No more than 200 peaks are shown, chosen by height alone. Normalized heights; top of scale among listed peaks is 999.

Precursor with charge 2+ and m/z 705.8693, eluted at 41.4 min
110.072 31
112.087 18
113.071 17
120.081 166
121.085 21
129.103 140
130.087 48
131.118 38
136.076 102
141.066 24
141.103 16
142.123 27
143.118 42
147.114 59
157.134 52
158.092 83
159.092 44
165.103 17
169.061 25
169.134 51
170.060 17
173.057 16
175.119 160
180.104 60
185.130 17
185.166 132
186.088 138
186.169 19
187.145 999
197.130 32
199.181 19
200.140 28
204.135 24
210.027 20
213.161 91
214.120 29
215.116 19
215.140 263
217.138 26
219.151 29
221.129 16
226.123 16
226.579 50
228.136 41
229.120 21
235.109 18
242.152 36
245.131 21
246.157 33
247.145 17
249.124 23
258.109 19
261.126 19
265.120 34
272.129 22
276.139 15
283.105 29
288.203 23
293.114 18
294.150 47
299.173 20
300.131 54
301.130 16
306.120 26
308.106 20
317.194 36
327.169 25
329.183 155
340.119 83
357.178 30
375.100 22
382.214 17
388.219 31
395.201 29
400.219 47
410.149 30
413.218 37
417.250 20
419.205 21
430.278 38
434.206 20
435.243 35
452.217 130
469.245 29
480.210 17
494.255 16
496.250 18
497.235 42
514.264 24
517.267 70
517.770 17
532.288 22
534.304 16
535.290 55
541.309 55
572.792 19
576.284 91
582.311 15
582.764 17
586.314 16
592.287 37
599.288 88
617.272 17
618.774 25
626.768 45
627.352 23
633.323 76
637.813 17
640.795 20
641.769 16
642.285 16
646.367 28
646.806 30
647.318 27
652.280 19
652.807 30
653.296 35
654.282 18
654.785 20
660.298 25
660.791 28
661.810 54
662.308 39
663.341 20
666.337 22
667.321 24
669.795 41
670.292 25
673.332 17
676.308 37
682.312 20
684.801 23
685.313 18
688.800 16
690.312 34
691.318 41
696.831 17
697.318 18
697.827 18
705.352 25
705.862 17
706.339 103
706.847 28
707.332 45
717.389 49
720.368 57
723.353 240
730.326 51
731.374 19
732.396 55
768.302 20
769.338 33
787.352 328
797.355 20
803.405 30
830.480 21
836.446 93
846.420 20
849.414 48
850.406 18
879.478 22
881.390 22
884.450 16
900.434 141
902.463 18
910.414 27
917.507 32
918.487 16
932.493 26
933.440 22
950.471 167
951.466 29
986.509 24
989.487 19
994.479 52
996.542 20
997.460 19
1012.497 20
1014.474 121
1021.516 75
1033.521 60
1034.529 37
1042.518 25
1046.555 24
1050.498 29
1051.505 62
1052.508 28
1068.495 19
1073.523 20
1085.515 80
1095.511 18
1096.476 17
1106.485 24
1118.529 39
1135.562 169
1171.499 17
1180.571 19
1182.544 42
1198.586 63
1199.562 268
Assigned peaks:
112.087 imm(R-17)
120.081 imm(F)
121.085 imm(F)+i
136.076 imm(Y)
158.092 y1-17
175.119 y1
185.166 a2
186.169 a2+i
213.161 b2
435.243 y3
517.267 y4-17
534.304 y4
663.341 y5
720.368 y6
849.414 y7
933.440 y8-17
950.471 y8
951.466 y8+i
1051.505 y9
1052.508 y9+i
1180.571 y10-18
1198.586 y10
Best match: IVFTTEGEVPYR 0.90
Formula: C65H99N15O20; Calculated mass: 1409.7191 Da; Precursor mass error: +3.5 ppm; Matched intensity: 15%; Bond coverage: 9 of 11

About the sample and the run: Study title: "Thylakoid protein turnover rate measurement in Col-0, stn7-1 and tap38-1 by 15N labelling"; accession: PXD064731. Sample species: Arabidopsis thaliana. The study asks how state transitions affect thylakoid protein turnover in Arabidopsis. In vivo 15N labelling was used to measure turnover rates in wild type Col-0 and in stn7-1 and tap38-1 knockout mutants, which are locked in State I and State II respectively. Only two wild-type runs, at labelling time points T0 and T1, are present here. Sample details: strain: Col-0; genotype: wild type; treatment: 15N metabolic labelling. The protein sample was treated with trypsin for digestion. Instrument = Orbitrap Exploris 240; fragmentation = HCD.